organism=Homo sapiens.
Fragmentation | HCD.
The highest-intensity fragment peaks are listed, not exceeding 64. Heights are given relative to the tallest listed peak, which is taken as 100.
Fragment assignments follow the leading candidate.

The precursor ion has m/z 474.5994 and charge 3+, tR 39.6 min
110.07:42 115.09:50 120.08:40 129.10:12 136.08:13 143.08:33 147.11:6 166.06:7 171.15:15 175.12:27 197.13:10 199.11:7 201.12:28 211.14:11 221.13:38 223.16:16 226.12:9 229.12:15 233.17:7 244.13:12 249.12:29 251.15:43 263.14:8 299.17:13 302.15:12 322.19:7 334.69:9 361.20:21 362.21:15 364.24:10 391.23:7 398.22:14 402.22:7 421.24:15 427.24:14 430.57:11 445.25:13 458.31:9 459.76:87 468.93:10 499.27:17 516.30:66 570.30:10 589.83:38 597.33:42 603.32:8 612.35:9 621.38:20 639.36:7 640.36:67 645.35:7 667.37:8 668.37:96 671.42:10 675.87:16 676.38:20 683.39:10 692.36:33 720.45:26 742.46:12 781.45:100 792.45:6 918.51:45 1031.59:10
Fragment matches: 175.12 y1+, 361.20 y2+, 597.33 y4+, 299.17 y4++, 668.37 y5+, 334.69 y5++, 781.45 y6+, 391.23 y6++, 918.51 y7+, 459.76 y7++, 1031.59 y8+, 516.30 y8++, 589.83 y9++, 640.36 y10++, 427.24 y10+++, 675.87 y11++, 143.08 b2+, 244.13 b3+, 226.12 b3-H2O+, 115.09 a2+, 468.93 p-NH3+++, 221.13 int. TF-CO, 223.16 int. LH-CO, 249.12 int. TF, 251.15 int. LH, 322.19 int. HLA, 362.21 int. TFL, 364.24 int. LHL, 398.22 int. FLH, 499.27 int. TFLH, 110.07 immonium H, 120.08 immonium F, 676.38 y11++ M+1
Putative peptide: AATFLHLAHVWR
Match confidence: 99%
Modifications: none
Elemental formula: C68H100N20O14
Mass error: +2.5 ppm
Bonds covered: 10 of 11
Source protein: ELMO domain-containing protein 3 (ELMOD3, Q96FG2)
Organism: Homo sapiens
Measured neutral mass: 1420.776 Da